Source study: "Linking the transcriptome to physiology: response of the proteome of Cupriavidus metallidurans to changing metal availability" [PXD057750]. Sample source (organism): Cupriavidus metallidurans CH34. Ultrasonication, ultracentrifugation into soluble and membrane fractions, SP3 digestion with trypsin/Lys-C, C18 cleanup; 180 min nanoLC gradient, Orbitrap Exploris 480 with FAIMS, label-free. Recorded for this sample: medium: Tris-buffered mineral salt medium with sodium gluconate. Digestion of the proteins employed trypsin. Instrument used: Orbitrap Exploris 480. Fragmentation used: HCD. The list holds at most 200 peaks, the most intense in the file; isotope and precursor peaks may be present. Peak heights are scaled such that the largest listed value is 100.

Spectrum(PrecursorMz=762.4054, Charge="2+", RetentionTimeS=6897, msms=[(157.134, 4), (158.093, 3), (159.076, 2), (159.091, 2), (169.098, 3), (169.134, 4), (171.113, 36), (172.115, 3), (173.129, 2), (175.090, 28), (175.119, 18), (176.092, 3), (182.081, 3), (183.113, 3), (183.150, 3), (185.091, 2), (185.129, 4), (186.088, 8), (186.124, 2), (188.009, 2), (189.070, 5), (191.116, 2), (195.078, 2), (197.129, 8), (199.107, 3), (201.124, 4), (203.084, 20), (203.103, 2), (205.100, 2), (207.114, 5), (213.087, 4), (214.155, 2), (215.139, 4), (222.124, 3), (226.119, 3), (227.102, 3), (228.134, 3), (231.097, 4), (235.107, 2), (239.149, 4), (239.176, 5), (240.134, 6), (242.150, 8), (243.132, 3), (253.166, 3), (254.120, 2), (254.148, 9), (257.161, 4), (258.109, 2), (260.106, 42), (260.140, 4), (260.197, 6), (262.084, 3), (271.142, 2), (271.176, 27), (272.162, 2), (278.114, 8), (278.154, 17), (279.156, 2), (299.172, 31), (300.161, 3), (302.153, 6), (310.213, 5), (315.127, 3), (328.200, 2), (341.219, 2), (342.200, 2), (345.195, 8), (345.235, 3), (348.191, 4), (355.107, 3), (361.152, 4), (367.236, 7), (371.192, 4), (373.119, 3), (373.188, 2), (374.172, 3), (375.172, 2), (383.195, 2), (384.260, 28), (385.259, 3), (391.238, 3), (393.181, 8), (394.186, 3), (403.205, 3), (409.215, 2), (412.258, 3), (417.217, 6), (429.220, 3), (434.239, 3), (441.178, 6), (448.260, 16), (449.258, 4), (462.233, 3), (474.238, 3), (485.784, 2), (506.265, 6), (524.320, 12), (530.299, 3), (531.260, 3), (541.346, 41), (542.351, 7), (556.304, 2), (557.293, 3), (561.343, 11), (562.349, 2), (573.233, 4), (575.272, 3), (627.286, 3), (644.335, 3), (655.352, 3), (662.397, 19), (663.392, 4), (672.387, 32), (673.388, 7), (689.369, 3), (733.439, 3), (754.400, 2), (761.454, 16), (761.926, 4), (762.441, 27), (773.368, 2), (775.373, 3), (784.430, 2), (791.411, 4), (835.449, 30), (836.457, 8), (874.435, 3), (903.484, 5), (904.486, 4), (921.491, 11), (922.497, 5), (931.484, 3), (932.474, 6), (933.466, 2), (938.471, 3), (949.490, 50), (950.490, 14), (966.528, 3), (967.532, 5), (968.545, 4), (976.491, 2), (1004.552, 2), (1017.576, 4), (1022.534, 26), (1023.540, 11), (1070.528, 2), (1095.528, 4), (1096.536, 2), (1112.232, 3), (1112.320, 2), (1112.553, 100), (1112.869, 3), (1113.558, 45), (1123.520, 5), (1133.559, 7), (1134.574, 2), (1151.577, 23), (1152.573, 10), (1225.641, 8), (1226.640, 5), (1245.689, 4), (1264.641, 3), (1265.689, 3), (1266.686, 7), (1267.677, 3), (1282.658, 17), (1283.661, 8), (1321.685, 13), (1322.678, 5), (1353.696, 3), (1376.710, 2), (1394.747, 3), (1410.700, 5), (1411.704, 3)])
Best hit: LGAGIYNYMPVGLR 0.99
Molecular formula: C70H110N18O18S | Mass error: -0.2 ppm | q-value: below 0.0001 | Protein match: Proline--tRNA ligase (proS, Q1LIQ4) | Protein's organism: Cupriavidus metallidurans | Neutral mass: 1522.796 Da | Residues the ladder does not order: L1-G2, P10-L13
Fragment annotation:
- 175.119: y1 +R
- 541.346: y5
- 672.387: y6 +M
- 835.449: y7 +Y
- 949.490: y8 +N
- 1112.553: y9 +Y
- 1225.641: y10 +I
- 1282.658: y11 +G
- 1353.696: y12 +A
- 171.113: b2 +LG
- 242.150: b3 +A
- 299.172: b4 +G
- 412.258: b5 +I
- 689.369: b7 +YN
- 158.093: y1-NH3
- 271.176: y2-NH3
- 328.200: y3-NH3
- 524.320: y5-NH3
- 655.352: y6-NH3
- 932.474: y8-NH3
- 1095.528: y9-NH3
- 214.155: a3
- 384.260: a5
- 169.134: PV-CO internal
- 186.088: GAG internal
- 197.129: PV internal
- 254.148: PVG internal
- 278.114: YN internal
- 367.236: PVGL internal
- 441.178: YNY internal
- 172.115: b2 13C
- 542.351: y5 13C
- 673.388: y6 13C
- 836.457: y7 13C
- 950.490: y8 13C
- 1096.536: y9-NH3 13C
- 1113.558: y9 13C
- 1226.640: y10 13C
- 1283.661: y11 13C
Apparently also in the isolation window: AMGLETC(+57.02)VTLGMLK (2+, m/z 762.39): b2 203.084, b3 260.106, y2 260.197, b4 373.188, y3 391.238, y4 448.260, y5 561.343, y7 761.454, y8 921.491, y9 1022.534, y10 1151.577, y12 1321.685